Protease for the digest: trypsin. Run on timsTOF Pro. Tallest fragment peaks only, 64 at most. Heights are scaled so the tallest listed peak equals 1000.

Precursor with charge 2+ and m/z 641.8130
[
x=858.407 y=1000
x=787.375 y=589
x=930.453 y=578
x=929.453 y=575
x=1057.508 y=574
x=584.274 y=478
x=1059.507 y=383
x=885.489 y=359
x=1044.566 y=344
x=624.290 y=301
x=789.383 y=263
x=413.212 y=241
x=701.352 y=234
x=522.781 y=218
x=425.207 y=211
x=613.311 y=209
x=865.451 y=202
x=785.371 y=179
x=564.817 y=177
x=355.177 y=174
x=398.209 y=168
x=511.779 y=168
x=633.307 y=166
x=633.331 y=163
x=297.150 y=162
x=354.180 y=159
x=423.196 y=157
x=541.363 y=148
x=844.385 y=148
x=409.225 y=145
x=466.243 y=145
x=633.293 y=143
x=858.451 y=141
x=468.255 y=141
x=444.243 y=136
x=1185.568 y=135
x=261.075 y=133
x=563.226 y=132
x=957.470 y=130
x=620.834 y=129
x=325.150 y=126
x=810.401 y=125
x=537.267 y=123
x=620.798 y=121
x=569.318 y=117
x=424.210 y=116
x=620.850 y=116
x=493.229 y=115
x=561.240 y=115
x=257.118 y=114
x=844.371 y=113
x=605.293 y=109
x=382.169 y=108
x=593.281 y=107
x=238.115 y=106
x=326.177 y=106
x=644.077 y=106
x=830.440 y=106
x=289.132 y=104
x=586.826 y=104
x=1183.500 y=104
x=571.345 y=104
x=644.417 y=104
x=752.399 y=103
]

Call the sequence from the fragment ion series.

Since the precursor at m/z 641.8130 has charge 2+, its neutral mass is 1281.611 Da.

From a start of water plus a proton (19.018), the y ions read from the C-terminal end:
y(n) 409.225: +390.207 = residues not identified by this step
y(n) 466.243: +57.018 = G
y(n) 613.311: +147.068 = F
y(n) 787.375: +174.064 = maybe S + S
y(n) 858.407: +71.032 = A
y(n) 929.453: +71.046 = A
y(n) 1057.508: +128.055 = Q
y(n) 1185.568: +128.060 = Q
What is left from the last y ion to MH+: 97.05 = P

b series | from N-terminus | start H+ (1.007):
b(n) 354.180: +353.173 = residues not identified by this step
b(n) 425.207: +71.027 = A

The steps fix PQQAA{174.064}FG{390.207}, where a mass stands for residues that they leave open.

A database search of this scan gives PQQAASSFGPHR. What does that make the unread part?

174.064 Da is SS, whose residues add up to 174.064.
390.207 Da is PHR, whose residues add up to 390.213.
Whole peptide: calculated 1281.621 Da, measured 1281.611.

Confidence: 99%
Assignments:
y3: 409.225
y4: 466.243
y5: 613.311
y7: 787.375
y8: 858.407
y9: 929.453
y10: 1057.508
y11: 1185.568
y11^2: 593.281
b3: 354.180
b4: 425.207
y11-H2O^2: 584.274
a3: 326.177
precursor-NH3^2: 633.307
y9 iso1: 930.453